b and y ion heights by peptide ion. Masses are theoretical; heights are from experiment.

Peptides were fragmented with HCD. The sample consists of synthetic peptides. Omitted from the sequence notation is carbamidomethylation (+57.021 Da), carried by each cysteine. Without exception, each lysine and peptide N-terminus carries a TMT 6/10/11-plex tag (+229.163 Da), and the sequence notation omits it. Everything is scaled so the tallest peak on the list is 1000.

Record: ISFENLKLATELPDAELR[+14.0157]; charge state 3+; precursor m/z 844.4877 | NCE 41
189.135,"910" (y1)
302.219,"1000" (y2)
343.254,"470" (b1)
357.693,"10" (y6++)
430.286,"250" (b2)
502.298,"690" (y4)
577.355,"90" (b3)
617.325,"30" (y5)
645.895,"290" (b7++)
702.437,"130" (b8++)
706.397,"150" (b4)
714.378,"140" (y6)
737.955,"100" (b9++)
788.479,"70" (b10++)
799.969,"20" (y12++)
820.440,"170" (b5)
827.462,"110" (y7)
853.000,"180" (b11++)
856.511,"10" (y13++)
909.542,"50" (b12++)
913.533,"20" (y14++)
933.524,"80" (b6)
956.505,"40" (y8)
1015.582,"50" (b14++)
1051.588,"10" (y16++)
1057.552,"80" (y9)
1095.104,"20" (y17++)
1115.622,"20" (b16++)
1128.589,"110" (y10)
1241.674,"90" (y11)
1290.782,"10" (b7)

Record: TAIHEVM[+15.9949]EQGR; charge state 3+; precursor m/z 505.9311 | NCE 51
175.119,"120" (y1)
232.140,"50" (y2)
326.703,"70" (b4++)
331.218,"390" (b1)
360.199,"120" (y3)
391.224,"40" (b5++)
402.255,"1000" (b2)
489.242,"50" (y4)
515.339,"620" (b3)
652.398,"30" (b4)
671.337,"70" (b10++)

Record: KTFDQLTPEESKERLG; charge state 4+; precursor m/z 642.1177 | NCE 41
189.123,"20" (y2)
294.218,"70" (b1++)
344.742,"70" (b2++)
345.224,"110" (y3)
416.266,"20" (y5++)
418.276,"100" (b3++)
425.237,"30" (y9+++)
459.782,"160" (y6++)
474.267,"30" (y4)
475.789,"1000" (b4++)
524.303,"150" (y7++)
539.818,"640" (b5++)
587.428,"20" (b1)
588.825,"30" (y8++)
596.361,"310" (b6++)
637.351,"360" (y9++)
646.884,"220" (b7++)
687.875,"110" (y10++)
741.082,"40" (b13+++)
744.417,"40" (y11++)
759.932,"30" (b9++)
808.446,"140" (y12++)
824.453,"30" (b10++)
831.525,"20" (y5)
865.960,"40" (y13++)
918.557,"20" (y6)
939.494,"20" (y14++)
950.571,"30" (b4)
990.018,"30" (y15++)
1047.600,"20" (y7)
1078.630,"20" (b5)
1273.695,"130" (y9)
1374.743,"30" (y10)
1487.827,"10" (y11)

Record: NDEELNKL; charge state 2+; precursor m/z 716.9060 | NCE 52
344.213,"410" (b1)
459.240,"1000" (b2)
489.360,"90" (y2)
588.283,"400" (b3)
603.403,"90" (y3)
716.487,"20" (y4)
717.325,"280" (b4)
830.409,"40" (b5)
944.452,"30" (b6)

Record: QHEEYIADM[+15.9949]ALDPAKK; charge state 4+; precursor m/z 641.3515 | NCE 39
248.147,"50" (b2++)
312.669,"150" (b3++)
358.229,"50" (b1)
367.270,"20" (y2++)
376.276,"70" (y1)
377.190,"540" (b4++)
402.789,"20" (y3++)
451.315,"1000" (y4++)
458.722,"360" (b5++)
495.288,"100" (b2)
508.829,"140" (y5++)
515.264,"40" (b6++)
550.782,"20" (b7++)
565.371,"100" (y6++)
600.889,"90" (y7++)
608.296,"100" (b8++)
624.330,"50" (b3)
674.407,"20" (y8++)
681.813,"10" (b9++)
731.921,"30" (y9++)
753.373,"120" (b4)
767.439,"40" (y10++)
901.624,"50" (y4)
916.436,"80" (b5)
1016.650,"10" (y5)
1029.520,"20" (b6)

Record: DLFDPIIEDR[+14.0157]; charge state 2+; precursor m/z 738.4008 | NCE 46
189.135,"1000" (y1)
304.162,"340" (y2)
345.197,"970" (b1)
433.204,"30" (y3)
458.281,"300" (b2)
546.288,"30" (y4)
605.350,"140" (b3)
659.372,"20" (y5)
720.377,"430" (b4)
756.425,"270" (y6)
817.429,"50" (b5)

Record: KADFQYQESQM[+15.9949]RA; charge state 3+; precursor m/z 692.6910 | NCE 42
246.156,"60" (y2)
294.218,"60" (b1++)
329.736,"30" (b2++)
387.250,"1000" (b3++)
460.784,"110" (b4++)
524.813,"300" (b5++)
587.428,"30" (b1)
606.345,"90" (b6++)
670.374,"80" (b7++)
734.895,"50" (b8++)
773.492,"70" (b3)
778.411,"20" (b9++)
920.561,"20" (b4)
1048.619,"30" (b5)
1211.682,"10" (b6)

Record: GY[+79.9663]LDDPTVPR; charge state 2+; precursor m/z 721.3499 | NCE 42
175.119,"100" (y1)
272.172,"250" (y2)
287.192,"70" (b1)
371.240,"30" (y3)
472.288,"10" (y4)
530.221,"90" (b2)
569.341,"1000" (y5)
643.305,"40" (b3)
684.367,"40" (y6)
758.332,"180" (b4)
873.359,"370" (b5)

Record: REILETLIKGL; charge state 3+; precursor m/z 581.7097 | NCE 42
132.102,"50" (y1)
189.123,"60" (y2)
193.639,"60" (b1++)
258.161,"300" (b2++)
314.703,"130" (b3++)
371.245,"190" (b4++)
435.766,"630" (b5++)
486.290,"550" (b6++)
515.314,"70" (b2)
542.832,"360" (b7++)
546.381,"1000" (y3)
599.374,"130" (b8++)
628.398,"70" (b3)
659.465,"590" (y4)
741.482,"60" (b4)
772.549,"160" (y5)
778.003,"30" (b9++)
870.525,"170" (b5)
873.597,"130" (y6)
971.572,"170" (b6)
1002.640,"50" (y7)
1084.656,"160" (b7)
1197.740,"60" (b8)

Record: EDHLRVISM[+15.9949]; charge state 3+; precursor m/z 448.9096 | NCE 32
166.053,"440" (y1)
253.085,"270" (y2)
306.153,"160" (b3++)
359.213,"120" (b1)
440.746,"1000" (b5++)
474.240,"970" (b2)
490.280,"710" (b6++)
546.822,"550" (b7++)
590.338,"230" (b8++)
611.299,"250" (b3)
621.339,"80" (y5)
724.383,"80" (b4)
734.423,"120" (y6)
979.552,"30" (b6)

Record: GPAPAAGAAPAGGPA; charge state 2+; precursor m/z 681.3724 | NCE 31
187.108,"760" (y2)
244.129,"160" (y3)
287.192,"10" (b1)
301.151,"120" (y4)
372.188,"30" (y5)
455.282,"100" (b3)
469.241,"710" (y6)
540.278,"160" (y7)
623.371,"90" (b5)
694.409,"70" (b6)
751.430,"150" (b7)
822.467,"530" (b8)
893.504,"1000" (b9)
990.557,"40" (b10)
1061.594,"120" (b11)
1118.616,"140" (b12)
1175.637,"280" (b13)

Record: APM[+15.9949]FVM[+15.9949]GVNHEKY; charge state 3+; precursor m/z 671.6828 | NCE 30
301.207,"739" (b1)
403.224,"783" (y4++)
460.245,"652" (y5++)
509.780,"87" (y6++)
538.290,"304" (y7++)
539.339,"739" (y2)
545.295,"391" (b3)
611.808,"174" (y8++)
668.382,"1000" (y3)
673.333,"304" (b10++)
692.364,"478" (b4)
734.876,"130" (y10++)
737.855,"217" (b11++)
791.432,"391" (b5)
805.441,"652" (y4)
856.921,"348" (y12++)
919.484,"696" (y5)
995.489,"130" (b7)
1075.573,"261" (y7)
1222.609,"87" (y8)

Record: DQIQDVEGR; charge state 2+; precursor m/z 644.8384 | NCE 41
175.119,"360" (y1)
232.140,"1000" (y2)
345.197,"560" (b1)
361.183,"110" (y3)
460.251,"940" (y4)
473.256,"720" (b2)
575.278,"110" (y5)
586.340,"400" (b3)
703.337,"100" (y6)
714.398,"180" (b4)
816.421,"100" (y7)
829.425,"990" (b5)
928.494,"130" (b6)
944.480,"300" (y8)
1057.536,"90" (b7)

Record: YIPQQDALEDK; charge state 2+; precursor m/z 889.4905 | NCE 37
376.276,"390" (y1)
393.234,"1000" (b1)
491.303,"130" (y2)
506.318,"420" (b2)
620.345,"120" (y3)
636.835,"10" (y9++)
731.429,"30" (b4)
733.429,"90" (y4)
804.466,"170" (y5)
859.488,"10" (b5)
919.493,"70" (y6)
974.514,"50" (b6)
1045.552,"20" (b7)
1047.552,"40" (y7)
1175.611,"20" (y8)
1272.663,"220" (y9)
1385.747,"20" (y10)
1402.705,"20" (b10)